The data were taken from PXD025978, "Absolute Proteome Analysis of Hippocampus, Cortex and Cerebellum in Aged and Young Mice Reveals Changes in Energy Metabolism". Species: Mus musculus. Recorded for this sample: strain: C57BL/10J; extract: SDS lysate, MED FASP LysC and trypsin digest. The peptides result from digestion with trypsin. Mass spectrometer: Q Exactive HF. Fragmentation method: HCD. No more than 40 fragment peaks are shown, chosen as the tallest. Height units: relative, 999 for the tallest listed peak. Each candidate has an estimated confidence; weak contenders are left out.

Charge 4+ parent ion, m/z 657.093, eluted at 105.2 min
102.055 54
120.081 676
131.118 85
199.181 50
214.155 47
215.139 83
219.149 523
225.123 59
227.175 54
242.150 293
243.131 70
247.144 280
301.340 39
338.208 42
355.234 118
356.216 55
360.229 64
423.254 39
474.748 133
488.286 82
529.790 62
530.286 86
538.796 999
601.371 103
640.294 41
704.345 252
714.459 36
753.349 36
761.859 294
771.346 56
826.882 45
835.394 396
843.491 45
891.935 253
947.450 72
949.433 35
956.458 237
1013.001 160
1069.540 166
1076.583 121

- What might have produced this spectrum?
  FVLQLLELFDSEDPRERDYLK (prob. 99%)

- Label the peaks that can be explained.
    102.055 imm E
  120.081 imm F
  199.181 int LL-CO
  214.155 int LQ-CO
  215.139 int LE-CO
  219.149 a2
  225.123 int LE-H2O
  227.175 int LL
  242.150 int LQ
  243.131 int LE
  247.144 b2
  338.208 int LLE-H2O
  355.234 int LQL
  356.216 int LLE
  360.229 b3
  488.286 b4
  529.790 y8-H2O++
  530.286 y8-NH3++
  538.796 y8++
  601.371 b5
  704.345 y11++
  714.459 b6
  753.349 y12-NH3++
  761.859 y12++
  826.882 y13-NH3++
  835.394 y13++
  843.491 b7
  891.935 y14++
  947.450 y15-H2O++
  956.458 y15++
  1013.001 y16++
  1069.540 y17++
  1076.583 y8

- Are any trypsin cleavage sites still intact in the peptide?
  2, C-terminal to R15 and R17.